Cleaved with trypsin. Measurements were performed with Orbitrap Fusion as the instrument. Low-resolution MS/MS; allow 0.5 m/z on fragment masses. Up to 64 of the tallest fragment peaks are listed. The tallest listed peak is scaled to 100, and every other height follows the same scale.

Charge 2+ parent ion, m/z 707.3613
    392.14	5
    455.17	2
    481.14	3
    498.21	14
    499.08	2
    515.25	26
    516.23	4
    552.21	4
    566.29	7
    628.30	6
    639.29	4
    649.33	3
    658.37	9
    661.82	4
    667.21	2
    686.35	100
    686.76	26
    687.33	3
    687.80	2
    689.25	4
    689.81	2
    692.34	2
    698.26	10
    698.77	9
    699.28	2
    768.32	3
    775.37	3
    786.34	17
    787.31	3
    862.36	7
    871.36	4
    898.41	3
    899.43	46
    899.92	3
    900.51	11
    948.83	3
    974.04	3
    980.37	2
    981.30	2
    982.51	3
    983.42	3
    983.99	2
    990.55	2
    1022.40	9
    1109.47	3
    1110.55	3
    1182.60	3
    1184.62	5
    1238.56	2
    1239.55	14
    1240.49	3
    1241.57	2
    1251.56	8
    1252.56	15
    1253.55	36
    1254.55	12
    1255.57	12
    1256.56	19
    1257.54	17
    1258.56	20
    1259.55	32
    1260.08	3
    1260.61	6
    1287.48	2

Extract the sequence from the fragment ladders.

In neutral form, the 2+ precursor at m/z 707.3613 has a mass of 1412.708 Da.

y series, read from the C-terminus, beginning at water plus a proton (19.018):
y? 515.25: +496.23 = an unassigned stretch
y? 628.30: +113.05 = L/I
y? 775.37: +147.07 = F
y? 862.36: +86.99 = S
y? 1022.40: +160.04 = C(+57.02)
From the final y ion to the full peptide (MH+): 391.32 = S with the terminal +304.21

b ladder from the N-terminus, baseline proton = 1.007:
b1 392.14: +391.13 = S with the terminal +304.21
b2 552.21: +160.07 = C(+57.02)
b3 639.29: +87.08 = S
b4 786.34: +147.05 = F
b5 899.43: +113.09 = L/I
b7 1110.55: +211.12 = tentatively N + P, order unknown
b8 1239.55: +129.00 = E
From the last b ion to the whole peptide (MH+ - H2O): 156.15 = R

Partial sequence: [+304.2071]-SC[+57.0215]SFL<gap 211.12>ER. Leu and Ile weigh the same, so both are written L.

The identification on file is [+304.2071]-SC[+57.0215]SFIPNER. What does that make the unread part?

- PN: calculated 211.096, observed 211.12
Its calculated mass is 1412.704 Da, and the precursor gives 1412.708.

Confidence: confident, 99%
Ion assignments: 515.25 = y4, 628.30 = y5, 775.37 = y6, 862.36 = y7, 1022.40 = y8, 392.14 = b1, 552.21 = b2, 639.29 = b3, 786.34 = b4, 899.43 = b5, 1110.55 = b7, 1239.55 = b8, 498.21 = y4-NH3, 768.32 = b4-H2O, 698.26 = p-H2O++, 499.08 = y4-NH3 13C, 516.23 = y4 13C, 787.31 = b4 13C, 1240.49 = b8 13C